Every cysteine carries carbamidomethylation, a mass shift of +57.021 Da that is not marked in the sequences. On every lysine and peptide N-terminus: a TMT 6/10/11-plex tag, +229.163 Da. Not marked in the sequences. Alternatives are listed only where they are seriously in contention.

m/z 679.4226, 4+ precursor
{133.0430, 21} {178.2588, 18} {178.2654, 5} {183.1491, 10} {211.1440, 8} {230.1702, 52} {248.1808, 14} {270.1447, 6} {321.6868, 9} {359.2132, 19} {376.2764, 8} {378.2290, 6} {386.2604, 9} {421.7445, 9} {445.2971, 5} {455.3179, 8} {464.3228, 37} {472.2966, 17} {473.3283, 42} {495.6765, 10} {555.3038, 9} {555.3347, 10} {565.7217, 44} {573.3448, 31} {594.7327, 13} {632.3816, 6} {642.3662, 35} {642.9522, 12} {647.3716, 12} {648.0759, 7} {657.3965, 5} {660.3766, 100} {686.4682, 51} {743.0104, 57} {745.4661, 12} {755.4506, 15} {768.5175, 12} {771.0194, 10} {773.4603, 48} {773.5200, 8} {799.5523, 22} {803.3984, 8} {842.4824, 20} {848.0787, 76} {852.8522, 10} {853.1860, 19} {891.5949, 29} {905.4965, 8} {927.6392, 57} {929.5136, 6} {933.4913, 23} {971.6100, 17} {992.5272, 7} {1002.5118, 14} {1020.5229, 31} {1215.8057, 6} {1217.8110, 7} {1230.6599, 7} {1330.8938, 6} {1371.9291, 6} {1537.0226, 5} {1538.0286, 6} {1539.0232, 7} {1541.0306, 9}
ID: ELTSICSPIISKPKPK 0.99
PTMs: only the fixed ones; Calculated monoisotopic mass: 2713.6587 Da; Explained intensity: 81%; Bond coverage: 14 of 15; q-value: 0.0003; Measured neutral mass: 2713.661 Da; Order taken from the database: P13-K14
Peak assignments:
660.3766: b4
848.0787: y9++
927.6392: y4
743.0104: y7++
230.1702: intact tag
686.4682: y6++
773.4603: b5
565.7217: y9+++
473.3283: y2
464.3228: y4++
642.3662: b4-H2O
573.3448: b3
1020.5229: b7
891.5949: y10++
933.4913: b6
799.5523: y8++
133.0430: imm C(cam)
359.2132: b1
971.6100: y11++
472.2966: b2
755.4506: b5-H2O
1002.5118: b7-H2O
594.7327: y10+++
642.9522: y5++
768.5175: internal-PIISK
745.4661: a5
495.6765: y7+++
183.1491: internal-PI-CO
555.3347: b3-H2O
376.2764: y1
211.1440: internal-PI
905.4965: a6
455.3179: y2-H2O
1230.6599: b9
648.0759: y11+++
992.5272: a7
632.3816: a4
1371.9291: y6
445.2971: internal-SK

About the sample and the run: Derived from Cricetulus griseus. The sample: tmt channels: CHO-K1-IgG cells, CHL-YN-IgG cells, lung tissue (triplicates); fraction: 23. Enzyme used for proteolysis: trypsin. Fragmentation: HCD; instrument: Orbitrap Fusion Lumos.